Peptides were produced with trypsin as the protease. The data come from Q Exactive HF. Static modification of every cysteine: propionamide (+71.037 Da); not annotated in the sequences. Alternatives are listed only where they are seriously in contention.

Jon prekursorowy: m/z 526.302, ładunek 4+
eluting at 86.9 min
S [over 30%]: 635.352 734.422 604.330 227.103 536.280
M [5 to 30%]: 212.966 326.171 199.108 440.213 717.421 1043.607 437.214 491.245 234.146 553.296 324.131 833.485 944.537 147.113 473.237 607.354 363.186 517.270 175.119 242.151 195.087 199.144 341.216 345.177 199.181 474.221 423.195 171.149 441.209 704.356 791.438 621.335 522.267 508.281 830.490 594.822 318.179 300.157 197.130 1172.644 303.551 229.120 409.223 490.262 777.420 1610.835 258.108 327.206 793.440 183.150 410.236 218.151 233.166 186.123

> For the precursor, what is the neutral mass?
Mass (neutral) 2101.179 Da, computed as (m/z − 1.00728) × 4.

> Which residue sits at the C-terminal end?
Lysine, written K.

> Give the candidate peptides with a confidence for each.
GHEIVVVVPEVNLLLQESK, probability 0.99

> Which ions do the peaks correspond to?
y1+ at 147.113, y2+ at 234.146, y3+ at 363.186, y4+ at 491.245, y5+ at 604.330, y6+ at 717.421, y7+ at 830.490, y8+ at 944.537, y9+ at 1043.607, y10+ at 1172.644, b2+ at 195.087, b3+ at 324.131, b4+ at 437.214, b5+ at 536.280, b6+ at 635.352, b6++ at 318.179, b7+ at 734.422, b8+ at 833.485, y3-H2O+ at 345.177, y4-H2O+ at 473.237, y4-NH3+ at 474.221, a6+ at 607.354, VV-CO internal at 171.149, VP internal at 197.130, PE-CO internal at 199.108, VV internal at 199.144, PE internal at 227.103, EV internal at 229.120, LQ internal at 242.151, QE internal at 258.108, VPE internal at 326.171, NLL internal at 341.216, PEVN internal at 440.213, PEVNL internal at 553.296